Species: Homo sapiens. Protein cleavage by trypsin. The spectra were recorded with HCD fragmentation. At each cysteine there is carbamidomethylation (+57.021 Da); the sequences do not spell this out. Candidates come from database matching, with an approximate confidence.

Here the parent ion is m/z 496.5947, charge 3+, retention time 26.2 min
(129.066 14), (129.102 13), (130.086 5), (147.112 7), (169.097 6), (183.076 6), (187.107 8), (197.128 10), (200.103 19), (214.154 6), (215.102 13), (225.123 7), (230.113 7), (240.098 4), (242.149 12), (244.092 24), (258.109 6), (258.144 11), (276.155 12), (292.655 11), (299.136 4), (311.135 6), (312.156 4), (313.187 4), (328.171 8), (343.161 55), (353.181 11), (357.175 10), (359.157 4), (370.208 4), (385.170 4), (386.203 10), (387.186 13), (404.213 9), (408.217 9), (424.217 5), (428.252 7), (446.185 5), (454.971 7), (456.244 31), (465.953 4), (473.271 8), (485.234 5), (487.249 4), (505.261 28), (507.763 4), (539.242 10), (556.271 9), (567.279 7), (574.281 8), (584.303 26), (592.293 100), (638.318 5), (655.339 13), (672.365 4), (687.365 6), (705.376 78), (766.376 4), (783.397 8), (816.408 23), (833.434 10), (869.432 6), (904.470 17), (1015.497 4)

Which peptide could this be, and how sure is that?
#1 VDQLQAQLSTQEK (secure)

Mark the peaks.
129.102 = y_1-H2O | 130.086 = y_1-NH3 | 147.112 = y_1 | 187.107 = a_2 | 200.103 = internal QA | 214.154 = internal QL-CO | 215.102 = b_2 | 230.113 = internal TQ | 240.098 = internal QE-H2O | 242.149 = internal QL | 244.092 = internal DQ | 258.109 = internal QE | 258.144 = y_2-H2O | 276.155 = y_2 | 313.187 = internal LQA | 343.161 = b_3 | 357.175 = internal DQL | 359.157 = internal TQE | 370.208 = internal QLQ | 386.203 = y_3-H2O | 387.186 = y_3-NH3 | 404.213 = y_3 | 408.217 = y_7-H2O++ | 428.252 = a_4 | 446.185 = internal STQE | 456.244 = b_4 | 485.234 = internal DQLQ | 487.249 = y_4-H2O | 505.261 = y_4 | 507.763 = y_9-H2O++ | 567.279 = b_5-NH3 | 574.281 = y_5-H2O | 584.303 = b_5 | 592.293 = y_5 | 638.318 = b_6-NH3 | 655.339 = b_6 | 687.365 = y_6-H2O | 705.376 = y_6 | 766.376 = b_7-NH3 | 783.397 = b_7 | 816.408 = y_7-NH3 | 833.434 = y_7 | 904.470 = y_8 | 1015.497 = y_9-NH3

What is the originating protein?
Calcium-binding and coiled-coil domain-containing protein 2 (CALCOCO2, Q13137), residues 230 to 242.

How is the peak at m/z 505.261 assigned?
mz=505.261; ion=y_4; description=the last 4 residues (TQEK), charge 1+